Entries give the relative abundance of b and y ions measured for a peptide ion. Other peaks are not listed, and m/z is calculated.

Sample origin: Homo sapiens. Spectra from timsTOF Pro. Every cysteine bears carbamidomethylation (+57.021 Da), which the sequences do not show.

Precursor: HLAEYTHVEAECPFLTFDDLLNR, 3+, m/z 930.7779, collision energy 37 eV
322.187 56 b3
451.230 48 b4
476.238 63 b8(2+)
515.330 35 y4
540.759 44 b9(2+)
576.278 57 b10(2+)
630.357 29 y5
640.799 36 b11(2+)
675.856 58 y11(2+)
715.341 32 b6
720.814 64 b12(2+)
745.384 100 y6
755.872 65 y12(2+)
769.341 56 b13(2+)
842.875 54 b14(2+)
852.400 25 b7
892.452 44 y7
899.417 42 b15(2+)
949.941 52 b16(2+)
951.468 8 b8
993.500 40 y8
1038.496 44 y17(2+)
1080.988 29 b18(2+)
1106.584 54 y9
1151.548 17 b10
1235.073 38 y20(2+)
1251.586 28 b21(2+)
1253.652 28 y10
1270.592 29 y21(2+)
1280.591 29 b11
1327.134 24 y22(2+)
1350.705 25 y11
1440.621 35 b12
1510.736 14 y12

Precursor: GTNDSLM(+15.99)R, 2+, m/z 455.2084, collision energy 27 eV
322.154 81 y2
435.238 60 y3
522.270 100 y4
637.297 96 y5
735.298 99 b7
751.340 54 y6

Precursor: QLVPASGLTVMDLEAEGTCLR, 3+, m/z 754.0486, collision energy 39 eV
242.150 35 b2
341.218 20 b3
448.234 37 y3
549.281 19 y4
596.340 30 b6
606.303 100 y5
653.362 28 b7
735.345 44 y6
766.446 28 b8
806.383 89 y7
867.493 61 b9
876.419 41 y16(2+)
935.425 44 y8
960.464 47 y18(2+)
966.562 34 b10
1048.509 33 y9
1097.602 43 b11
1163.536 33 y10
1212.629 23 b12
1294.577 4 y11
1325.713 22 b13
1494.693 5 y13